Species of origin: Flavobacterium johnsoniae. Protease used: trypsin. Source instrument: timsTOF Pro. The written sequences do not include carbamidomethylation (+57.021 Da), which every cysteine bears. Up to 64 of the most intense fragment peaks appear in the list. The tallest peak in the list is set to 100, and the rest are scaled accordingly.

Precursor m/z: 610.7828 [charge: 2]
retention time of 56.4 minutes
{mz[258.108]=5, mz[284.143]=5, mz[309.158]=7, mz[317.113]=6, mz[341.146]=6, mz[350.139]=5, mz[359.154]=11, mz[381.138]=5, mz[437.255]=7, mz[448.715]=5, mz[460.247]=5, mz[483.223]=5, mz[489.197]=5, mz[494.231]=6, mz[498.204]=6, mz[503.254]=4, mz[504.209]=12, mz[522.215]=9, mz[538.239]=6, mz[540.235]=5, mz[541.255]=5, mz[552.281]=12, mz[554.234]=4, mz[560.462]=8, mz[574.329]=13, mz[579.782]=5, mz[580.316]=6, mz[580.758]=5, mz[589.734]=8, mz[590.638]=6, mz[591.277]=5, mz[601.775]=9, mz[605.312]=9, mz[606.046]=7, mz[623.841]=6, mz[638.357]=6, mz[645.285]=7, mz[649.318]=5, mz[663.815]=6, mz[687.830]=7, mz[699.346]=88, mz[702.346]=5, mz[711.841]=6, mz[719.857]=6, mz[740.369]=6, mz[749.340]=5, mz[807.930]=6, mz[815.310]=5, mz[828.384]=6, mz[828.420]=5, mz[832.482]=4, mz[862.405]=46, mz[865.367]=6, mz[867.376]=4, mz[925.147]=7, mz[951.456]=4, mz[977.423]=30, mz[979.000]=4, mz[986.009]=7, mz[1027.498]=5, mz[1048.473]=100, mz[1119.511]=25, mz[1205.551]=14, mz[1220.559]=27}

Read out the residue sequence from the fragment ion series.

The precursor's neutral mass is 1219.551 Da, given m/z 610.7828 and charge 2+.

y ladder as read from the C-terminus, with water plus a proton (19.018) as the base:
y ion 437.255: +418.237 = a stretch that the mass alone does not identify
y ion 552.281: +115.026 = D
y ion 699.346: +147.065 = F
y ion 862.405: +163.059 = Y
y ion 977.423: +115.018 = D
y ion 1048.473: +71.050 = A
y ion 1119.511: +71.038 = A
From the final y ion to the whole peptide (MH+): 101.05 = T

b series read N-terminus first; origin at a proton (1.007):
b ion 359.154: +358.147 = a stretch that the mass alone does not identify
b ion 522.215: +163.061 = Y

Sequence with mass gaps: TAADYFD(418.237 Da).

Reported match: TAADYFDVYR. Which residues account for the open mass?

- VYR: calculated 418.233, observed 418.237
Whole peptide: calculated 1219.551 Da, measured 1219.551.

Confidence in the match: 99%
Matched peaks: 437.26 is y3; 552.28 is y4; 699.35 is y5; 862.41 is y6; 977.42 is y7; 1048.47 is y8; 1119.51 is y9; 359.15 is b4; 522.22 is b5; 341.15 is b4-H2O; 504.21 is b5-H2O; 865.37 is b8-H2O; 601.78 is p-H2O++; 1220.56 is p; 258.11 is internal AAD